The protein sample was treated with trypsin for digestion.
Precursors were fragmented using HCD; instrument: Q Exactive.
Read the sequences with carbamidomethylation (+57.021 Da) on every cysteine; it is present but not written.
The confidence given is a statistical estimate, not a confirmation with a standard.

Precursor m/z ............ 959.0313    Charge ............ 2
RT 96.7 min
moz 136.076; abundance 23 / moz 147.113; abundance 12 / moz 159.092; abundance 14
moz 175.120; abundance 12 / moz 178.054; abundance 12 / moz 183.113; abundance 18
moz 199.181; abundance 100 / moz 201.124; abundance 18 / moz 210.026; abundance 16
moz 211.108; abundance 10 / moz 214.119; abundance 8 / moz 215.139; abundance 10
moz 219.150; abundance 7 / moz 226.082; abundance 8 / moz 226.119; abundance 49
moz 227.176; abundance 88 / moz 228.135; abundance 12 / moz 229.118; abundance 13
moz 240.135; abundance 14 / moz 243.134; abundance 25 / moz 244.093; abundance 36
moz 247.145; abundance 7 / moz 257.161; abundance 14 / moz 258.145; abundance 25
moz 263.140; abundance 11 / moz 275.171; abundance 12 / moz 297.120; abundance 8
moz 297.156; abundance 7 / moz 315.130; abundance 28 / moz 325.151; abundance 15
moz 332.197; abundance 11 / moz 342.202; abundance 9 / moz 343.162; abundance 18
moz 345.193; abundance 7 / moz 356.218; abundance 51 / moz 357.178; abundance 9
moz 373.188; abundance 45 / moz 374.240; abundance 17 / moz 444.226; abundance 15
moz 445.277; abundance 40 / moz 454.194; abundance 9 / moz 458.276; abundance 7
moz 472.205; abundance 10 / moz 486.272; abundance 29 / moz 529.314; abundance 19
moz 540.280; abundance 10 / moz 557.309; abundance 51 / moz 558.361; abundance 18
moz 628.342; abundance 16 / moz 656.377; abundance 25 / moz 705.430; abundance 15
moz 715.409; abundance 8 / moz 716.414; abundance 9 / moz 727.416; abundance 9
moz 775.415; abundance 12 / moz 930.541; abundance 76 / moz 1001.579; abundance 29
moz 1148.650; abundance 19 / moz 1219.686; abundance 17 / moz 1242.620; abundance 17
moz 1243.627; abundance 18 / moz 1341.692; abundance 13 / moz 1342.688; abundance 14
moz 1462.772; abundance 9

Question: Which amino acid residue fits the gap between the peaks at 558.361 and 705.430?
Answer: Difference 147.069, in line with phenylalanine (F) (residue mass 147.068).

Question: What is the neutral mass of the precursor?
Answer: M = (m/z − 1.00728) × 2 = 1916.048 Da.

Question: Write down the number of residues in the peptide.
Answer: It contains 17 residues.

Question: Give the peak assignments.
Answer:
147.113	y1
275.171	y2
374.240	y3
445.277	y4
558.361	y5
705.430	y6
930.541	y8
1001.579	y9
1148.650	y10
1219.686	y11
1462.772	y13
227.176	b2
356.218	b3
257.161	y2-H2O
258.145	y2-NH3
1341.692	b12-H2O
199.181	a2
201.124	internal EV-CO
211.108	internal EV-H2O
214.119	internal VN
215.139	internal IE-CO
226.082	internal NE-H2O
226.119	internal PQ
228.135	internal VQ
229.118	internal EV
243.134	internal IE
244.093	internal NE
297.120	internal NEA-H2O
297.156	internal APQ
315.130	internal NEA
325.151	internal EVN-H2O
332.197	internal FLA
342.202	internal IEV
343.162	internal EVN
373.188	internal PQF
444.226	internal FAPQ
472.205	internal EVNE
486.272	internal PQFL
557.309	internal PQFLA
656.377	internal PQFLAV
1342.688	b12-H2O isotope

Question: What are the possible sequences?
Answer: LIEVNEAFAPQFLAVQK
Probability: 0.99

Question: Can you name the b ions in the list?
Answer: b2 and b3.

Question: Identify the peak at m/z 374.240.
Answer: The m/z 374.240 peak is y3, meaning the last 3 residues (VQK), charge 1+.

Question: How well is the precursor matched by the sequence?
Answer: That is an error of +3.8 ppm, since the calculated m/z is 959.0277.